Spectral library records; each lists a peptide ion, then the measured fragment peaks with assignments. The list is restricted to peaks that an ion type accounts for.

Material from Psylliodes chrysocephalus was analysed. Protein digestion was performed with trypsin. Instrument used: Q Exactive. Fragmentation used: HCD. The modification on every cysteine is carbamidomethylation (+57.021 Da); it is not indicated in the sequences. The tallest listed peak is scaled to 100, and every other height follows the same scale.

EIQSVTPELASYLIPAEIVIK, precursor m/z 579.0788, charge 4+
```text
169.097;3 (internal-PA)
187.107;4 (internal-SV)
199.180;18 (internal-LI-CO)
215.139;12 (a2)
225.124;10 (b2-H2O)
227.101;10 (internal-PE)
227.176;4 (internal-LI)
243.134;4 (b2)
260.196;5 (y2)
298.140;16 (internal-PAE)
340.186;6 (internal-PEL)
353.185;9 (b3-H2O)
359.266;5 (y3)
371.193;6 (b3)
385.244;85 (y7 2+)
411.223;31 (internal-PELA)
413.236;4 (internal-AEIV)
435.221;4 (internal-LASY)
440.212;14 (b4-H2O)
458.226;4 (b4)
472.346;5 (y4)
510.294;23 (internal-PAEIV)
539.279;13 (b5-H2O)
557.293;5 (b5)
601.397;5 (y5)
623.376;6 (y11 2+)
640.329;17 (b6-H2O)
658.336;12 (b6)
672.429;11 (y6)
769.482;100 (y7)
884.444;5 (b8)
1137.587;5 (b11-H2O)
```
Confidence: 99%

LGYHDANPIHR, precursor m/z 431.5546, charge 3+
```text
110.072;58 (Imm-H)
136.076;47 (Imm-Y)
171.113;21 (b2)
175.119;60 (y1)
261.661;70 (y4 2+)
312.177;100 (y2)
425.260;22 (y3)
480.244;32 (y8 2+)
522.316;64 (y4)
581.770;9 (y10-NH3 2+)
590.285;27 (y10 2+)
657.299;11 (b6)
707.391;7 (y6)
771.343;35 (b7)
```
Confidence: 99%

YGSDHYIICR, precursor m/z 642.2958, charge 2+
```text
110.072;41 (Imm-H)
133.043;6 (Imm-C(cam))
136.076;98 (Imm-Y)
175.120;42 (y1)
221.092;28 (b2)
249.159;37 (internal-YI-CO)
277.153;6 (internal-YI)
301.128;8 (internal-HY)
308.122;6 (b3)
318.121;15 (y2-NH3)
335.150;32 (y2)
340.125;6 (internal-SDH)
423.147;6 (b4)
431.223;89 (y6 2+)
448.234;54 (y3)
488.733;24 (y7 2+)
523.242;17 (y8-H2O 2+)
560.209;41 (b5)
560.764;92 (y9 2+)
561.312;58 (y4)
633.296;64 (precursor-H2O 2+)
695.274;16 (a6)
723.266;27 (b6)
724.382;100 (y5)
836.346;20 (b7)
861.441;48 (y6)
976.461;7 (y7)
1063.499;11 (y8)
1120.510;7 (y9)
```
Confidence: 99%

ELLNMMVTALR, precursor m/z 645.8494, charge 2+
```text
102.055;12 (a1)
104.053;24 (Imm-M)
175.119;30 (y1)
183.113;8 (internal-VT-H2O)
199.180;12 (internal-LL-CO)
200.139;10 (internal-LN-CO)
201.123;13 (internal-VT)
215.139;100 (a2)
225.124;18 (b2-H2O)
227.175;8 (internal-LL)
228.134;40 (internal-LN)
243.134;87 (b2)
288.203;11 (y2)
328.223;7 (a3)
338.207;12 (b3-H2O)
356.218;7 (b3)
359.174;12 (internal-LNM)
359.240;12 (y3)
452.250;14 (b4-H2O)
453.238;11 (b4-NH3)
460.287;56 (y4)
559.356;68 (y5)
583.293;20 (b5-H2O)
601.304;7 (b5)
690.397;87 (y6)
821.439;58 (y7)
918.462;8 (y8-NH3)
935.481;86 (y8)
1031.538;10 (y9-NH3)
1048.562;46 (y9)
```
Confidence: 99%

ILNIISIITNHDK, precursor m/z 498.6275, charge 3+
```text
110.072;8 (Imm-H)
129.102;30 (y1-H2O)
130.086;9 (y1-NH3)
147.112;22 (y1)
199.181;100 (a2)
227.176;40 (b2)
262.141;6 (y2)
341.218;55 (b3)
399.199;17 (y3)
513.243;5 (y4)
520.789;8 (y9 2+)
597.257;6 (y5-NH3)
614.286;35 (y5)
634.342;6 (y11 2+)
727.371;42 (y6)
840.447;16 (y7)
910.466;7 (y8-NH3)
927.490;55 (y8)
1040.571;42 (y9)
```
Confidence: 99%